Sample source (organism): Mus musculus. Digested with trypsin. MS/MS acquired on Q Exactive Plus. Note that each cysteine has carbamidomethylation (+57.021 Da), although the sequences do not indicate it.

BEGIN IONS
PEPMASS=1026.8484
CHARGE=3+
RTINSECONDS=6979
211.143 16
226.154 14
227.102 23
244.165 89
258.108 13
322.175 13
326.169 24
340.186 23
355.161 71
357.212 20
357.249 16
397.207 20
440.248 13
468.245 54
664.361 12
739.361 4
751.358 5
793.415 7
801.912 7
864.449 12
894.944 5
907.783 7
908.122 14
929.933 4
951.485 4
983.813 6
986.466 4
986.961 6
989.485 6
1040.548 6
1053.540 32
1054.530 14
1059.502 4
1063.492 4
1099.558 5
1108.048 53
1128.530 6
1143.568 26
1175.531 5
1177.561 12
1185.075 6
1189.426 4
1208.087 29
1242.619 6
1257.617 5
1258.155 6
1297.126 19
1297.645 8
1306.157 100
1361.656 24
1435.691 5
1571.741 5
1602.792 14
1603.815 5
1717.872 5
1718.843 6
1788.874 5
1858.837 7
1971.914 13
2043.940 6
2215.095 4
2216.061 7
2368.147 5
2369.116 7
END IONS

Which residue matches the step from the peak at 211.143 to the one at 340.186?
The spacing of 129.043 matches glutamate (E), whose residue mass is 129.043.

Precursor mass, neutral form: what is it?
It is 3077.523 Da, since (m/z − 1.00728) × 3 gives that value.

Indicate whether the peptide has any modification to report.
No modification to report.

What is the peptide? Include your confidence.
LPEQPVEAPSEIADSSMTRPQESLELPK (confidence 99%)

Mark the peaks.
y2 = 244.165 | y3 = 357.249 | y9 = 1040.548 | y14 = 1602.792 | y14^2 = 801.912 | y15 = 1717.872 | y16 = 1788.874 | y16^2 = 894.944 | y17^2 = 951.485 | y19^2 = 1059.502 | y20 = 2215.095 | y20^2 = 1108.048 | y21^2 = 1143.568 | y22^2 = 1208.087 | y23^2 = 1257.617 | y24^2 = 1306.157 | b2 = 211.143 | b3 = 340.186 | b4 = 468.245 | b6 = 664.361 | b7 = 793.415 | b8 = 864.449 | b11 = 1177.561 | b24^2 = 1297.126 | b25^2 = 1361.656 | y2-H2O = 226.154 | y24-NH3^2 = 1297.645 | b3-H2O = 322.175 | a4 = 440.248 | PE internal = 227.102 | EQ internal = 258.108 | PVE internal = 326.169 | PEQ internal = 355.161 | PVEA internal = 397.207

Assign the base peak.
m/z 1306.157: y24^2, the last 24 residues (PVEAPSEIADSSMTRPQESLELPK), charge 2+.

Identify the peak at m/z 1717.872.
The ion at m/z 1717.872 is y15, corresponding to the last 15 residues (DSSMTRPQESLELPK), charge 1+.

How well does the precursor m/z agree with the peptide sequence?
The computed m/z is 1026.8482; the error is therefore +0.2 ppm.